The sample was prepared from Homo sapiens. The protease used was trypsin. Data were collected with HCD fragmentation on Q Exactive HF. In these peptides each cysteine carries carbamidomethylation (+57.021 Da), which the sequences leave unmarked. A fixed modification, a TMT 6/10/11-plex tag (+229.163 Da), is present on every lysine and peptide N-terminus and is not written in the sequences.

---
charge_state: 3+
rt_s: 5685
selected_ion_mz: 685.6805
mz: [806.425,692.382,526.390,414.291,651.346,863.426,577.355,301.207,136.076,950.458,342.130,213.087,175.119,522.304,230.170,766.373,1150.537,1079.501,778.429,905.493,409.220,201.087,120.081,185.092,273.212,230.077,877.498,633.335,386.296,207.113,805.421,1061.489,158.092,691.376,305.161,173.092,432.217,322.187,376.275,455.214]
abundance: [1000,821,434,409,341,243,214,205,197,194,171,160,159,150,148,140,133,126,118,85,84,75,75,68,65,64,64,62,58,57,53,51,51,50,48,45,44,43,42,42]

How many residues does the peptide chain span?
16 residues long.

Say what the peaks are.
{"y_1+ +R": 175.119, "y_2+ +F": 322.187, "y_3+ +S": 409.220, "y_4+ +L": 522.304, "y_5+ +E": 651.346, "y_6+ +D": 766.373, "y_7+ +P": 863.426, "y_7++": 432.217, "y_8+ +S": 950.458, "y_9+ +E": 1079.501, "y_10+ +A": 1150.537, "b_1+ +A": 301.207, "b_2+ +L": 414.291, "b_3+ +Y": 577.355, "b_4+ +D": 692.382, "b_5+ +N": 806.425, "b_6+ +V": 905.493, "y_1-NH3+": 158.092, "y_2-NH3+": 305.161, "y_5-H2O+": 633.335, "y_9-H2O+": 1061.489, "a_1+": 273.212, "a_2+": 386.296, "a_5+": 778.429, "a_6+": 877.498, "int. AE-CO": 173.092, "int. SP": 185.092, "int. AE": 201.087, "int. PD": 213.087, "int. DN": 230.077, "int. PDE": 342.130, "int. PDEL": 455.214, "Imm-F": 120.081, "Imm-Y": 136.076, "cleaved tag": 230.170}

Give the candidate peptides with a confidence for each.
ALYDNVAESPDELSFR [99%]

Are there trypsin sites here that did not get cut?
None were missed.